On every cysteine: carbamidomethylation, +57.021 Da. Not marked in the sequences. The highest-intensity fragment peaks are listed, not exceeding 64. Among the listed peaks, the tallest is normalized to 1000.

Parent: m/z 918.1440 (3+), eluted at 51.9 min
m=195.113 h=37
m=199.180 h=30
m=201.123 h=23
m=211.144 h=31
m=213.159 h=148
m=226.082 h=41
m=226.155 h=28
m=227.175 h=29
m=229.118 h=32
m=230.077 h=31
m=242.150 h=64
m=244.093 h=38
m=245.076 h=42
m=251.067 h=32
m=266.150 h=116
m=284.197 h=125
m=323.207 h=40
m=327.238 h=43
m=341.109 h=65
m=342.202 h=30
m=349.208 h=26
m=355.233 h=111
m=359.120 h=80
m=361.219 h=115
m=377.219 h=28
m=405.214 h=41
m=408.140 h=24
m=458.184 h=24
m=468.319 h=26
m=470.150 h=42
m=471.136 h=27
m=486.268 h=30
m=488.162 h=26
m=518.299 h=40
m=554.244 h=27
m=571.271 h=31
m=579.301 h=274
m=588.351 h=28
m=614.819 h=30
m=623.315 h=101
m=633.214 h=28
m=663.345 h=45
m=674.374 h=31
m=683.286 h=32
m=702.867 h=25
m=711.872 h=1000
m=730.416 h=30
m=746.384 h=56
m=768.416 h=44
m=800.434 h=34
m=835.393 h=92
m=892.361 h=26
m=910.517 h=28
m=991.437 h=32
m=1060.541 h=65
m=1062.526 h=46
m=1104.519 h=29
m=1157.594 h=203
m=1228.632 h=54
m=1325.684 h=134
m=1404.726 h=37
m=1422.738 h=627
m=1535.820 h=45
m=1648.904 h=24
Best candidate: LVDNEEYAGIIIPPAPPKPDFDVSR (confident)
Modifications: none
Precursor mass error: -0.6 ppm
Intensity explained: 85%
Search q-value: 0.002
Neutral mass: 2751.410 Da
Explained peaks:
ion	m/z
y3	361.22
y5	623.32
y7	835.39
y9	1060.54
y10	1157.59
y10(2+)	579.30
y11	1228.63
y11(2+)	614.82
y12	1325.68
y12(2+)	663.35
y13	1422.74
y13(2+)	711.87
y14	1535.82
y14(2+)	768.42
y15	1648.90
b2	213.16
b5	571.27
b9	991.44
b10	1104.52
y13-H2O	1404.73
y13-H2O(2+)	702.87
b5-NH3	554.24
b6-NH3	683.29
int. PP	195.11
int. II-CO	199.18
int. IP	211.14
int. NE-H2O	226.08
int. PK	226.16
int. II	227.18
int. DN	230.08
int. AGI	242.15
int. NE	244.09
int. PPA	266.15
int. GII	284.20
int. PPK	323.21
int. DNE-H2O	341.11
int. AGII	355.23
int. DNE	359.12
int. YAGI	405.21
int. DNEE	488.16
int. PPAPPK	588.35

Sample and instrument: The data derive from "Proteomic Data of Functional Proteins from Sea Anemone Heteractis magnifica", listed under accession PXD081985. Recorded for this sample: organism: Heteractis magnifica; material: tentacle tissue. Protein cleavage by trypsin. Spectra were recorded on Q Exactive using HCD fragmentation.